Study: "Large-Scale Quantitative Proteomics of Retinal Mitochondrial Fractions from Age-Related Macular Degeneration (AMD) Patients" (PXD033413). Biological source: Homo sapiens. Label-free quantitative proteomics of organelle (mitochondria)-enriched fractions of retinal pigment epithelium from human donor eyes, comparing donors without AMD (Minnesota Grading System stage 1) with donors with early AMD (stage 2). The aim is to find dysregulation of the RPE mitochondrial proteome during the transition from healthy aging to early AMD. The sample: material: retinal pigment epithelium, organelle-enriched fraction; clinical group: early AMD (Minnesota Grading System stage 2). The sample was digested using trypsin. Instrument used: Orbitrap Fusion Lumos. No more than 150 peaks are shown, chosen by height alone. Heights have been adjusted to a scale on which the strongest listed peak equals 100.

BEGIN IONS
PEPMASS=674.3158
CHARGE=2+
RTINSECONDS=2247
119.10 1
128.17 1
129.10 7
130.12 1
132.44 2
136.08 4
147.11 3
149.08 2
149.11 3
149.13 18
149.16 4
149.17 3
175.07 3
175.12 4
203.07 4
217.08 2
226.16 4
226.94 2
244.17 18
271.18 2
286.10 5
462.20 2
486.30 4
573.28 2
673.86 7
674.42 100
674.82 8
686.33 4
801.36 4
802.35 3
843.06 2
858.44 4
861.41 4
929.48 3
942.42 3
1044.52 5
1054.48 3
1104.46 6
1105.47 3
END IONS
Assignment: DSTDAEEDKIPK
ID confidence: 0.99
Theoretical neutral mass: 1346.6202 Da | Source protein: S-arrestin (SAG, P10523) | Precursor neutral mass: 1346.617 Da | Residues the ladder does not order: D1-S2, E6-I10
Fragment ions:
- y1-H2O, 129.10
- y1, 147.11
- a2, 175.07
- b2, 203.07
- y2-H2O, 226.16
- y2, 244.17
- b3-H2O, 286.10
- y10²⁺, 573.28
- y7, 858.44
- y8, 929.48
- y9, 1044.52
- b10, 1104.46
- b10 M+1, 1105.47